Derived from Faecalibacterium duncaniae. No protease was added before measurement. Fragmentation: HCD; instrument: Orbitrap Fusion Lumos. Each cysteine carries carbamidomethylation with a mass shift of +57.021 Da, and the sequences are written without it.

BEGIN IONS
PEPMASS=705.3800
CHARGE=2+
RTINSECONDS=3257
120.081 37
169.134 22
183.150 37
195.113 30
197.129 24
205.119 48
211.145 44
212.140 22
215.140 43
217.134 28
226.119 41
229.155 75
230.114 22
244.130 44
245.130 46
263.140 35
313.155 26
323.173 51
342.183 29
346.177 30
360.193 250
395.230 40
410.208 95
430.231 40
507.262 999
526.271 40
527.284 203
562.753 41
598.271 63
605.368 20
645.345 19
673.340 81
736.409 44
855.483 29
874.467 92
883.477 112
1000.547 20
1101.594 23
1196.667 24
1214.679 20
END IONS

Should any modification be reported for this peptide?
No modification to report.

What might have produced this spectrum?
PLPPTVMFPPQSV
Confidence in the match: high

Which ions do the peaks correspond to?
205.119 (y2) | 430.231 (y4) | 527.284 (y5) | 211.145 (b2) | 605.368 (b6) | 736.409 (b7) | 883.477 (b8) | 183.150 (a2) | 855.483 (a8) | 120.081 (Imm-F)

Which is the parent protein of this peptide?
Beta-casein (CSN2, P02666, Bos taurus), residues 165 to 177.

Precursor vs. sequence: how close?
A theoretical m/z of 705.3785 puts the error at +2.1 ppm.